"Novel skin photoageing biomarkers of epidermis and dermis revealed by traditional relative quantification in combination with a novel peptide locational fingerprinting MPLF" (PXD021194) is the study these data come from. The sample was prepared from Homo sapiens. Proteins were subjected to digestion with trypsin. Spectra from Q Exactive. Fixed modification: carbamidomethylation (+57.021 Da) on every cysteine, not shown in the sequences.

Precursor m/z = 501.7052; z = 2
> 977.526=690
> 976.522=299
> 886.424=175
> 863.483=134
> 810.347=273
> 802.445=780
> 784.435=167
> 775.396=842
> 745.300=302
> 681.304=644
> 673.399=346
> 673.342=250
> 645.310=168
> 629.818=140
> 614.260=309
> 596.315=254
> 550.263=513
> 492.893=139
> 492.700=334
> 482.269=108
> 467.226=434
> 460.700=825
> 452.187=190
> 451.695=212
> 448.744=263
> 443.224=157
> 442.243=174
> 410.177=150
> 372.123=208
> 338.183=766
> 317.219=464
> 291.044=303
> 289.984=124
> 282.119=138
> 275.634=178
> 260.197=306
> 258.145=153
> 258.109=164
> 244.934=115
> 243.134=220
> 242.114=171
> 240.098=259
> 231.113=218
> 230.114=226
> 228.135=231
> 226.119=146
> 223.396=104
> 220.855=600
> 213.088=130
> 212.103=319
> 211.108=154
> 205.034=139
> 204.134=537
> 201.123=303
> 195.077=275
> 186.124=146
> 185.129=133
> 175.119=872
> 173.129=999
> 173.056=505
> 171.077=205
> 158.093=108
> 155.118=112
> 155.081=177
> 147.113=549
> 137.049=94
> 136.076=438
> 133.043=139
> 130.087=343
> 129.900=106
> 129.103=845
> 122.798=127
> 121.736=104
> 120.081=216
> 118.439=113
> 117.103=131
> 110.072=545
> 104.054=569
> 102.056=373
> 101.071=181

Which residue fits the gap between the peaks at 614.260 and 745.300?
For a gap of 131.040, the match is methionine (M), with residue mass 131.040.

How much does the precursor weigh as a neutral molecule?
1001.396 Da, calculated as (m/z − 1.00728) × 2.

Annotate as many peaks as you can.
101.07 (a1+), 102.06 (imm(E)), 104.05 (imm(M)), 136.08 (imm(Y)), 158.09 (y1-NH3+), 175.12 (y1+), 230.11 (a2+), 240.10 (b2-H2O+), 258.11 (b2+), 338.18 (y2+), 372.12 (b3-NH3+), 467.23 (y3+), 492.70 (precursor-H2O++), 550.26 (y4-CH4SO+), 614.26 (y4+), 681.30 (y5-CH4SO+), 745.30 (y5+), 810.35 (y6-CH4SO+)

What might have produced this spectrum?
#1 QEMM(+15.99)EYR (99%)

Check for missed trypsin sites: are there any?
No, none.

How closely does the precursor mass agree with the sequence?
The computed m/z is 501.7046; the error is therefore +1.2 ppm.

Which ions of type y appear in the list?
y1, y2, y3, y4 and y5.

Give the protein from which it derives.
Desmin (DES, P17661), residues 319 to 325.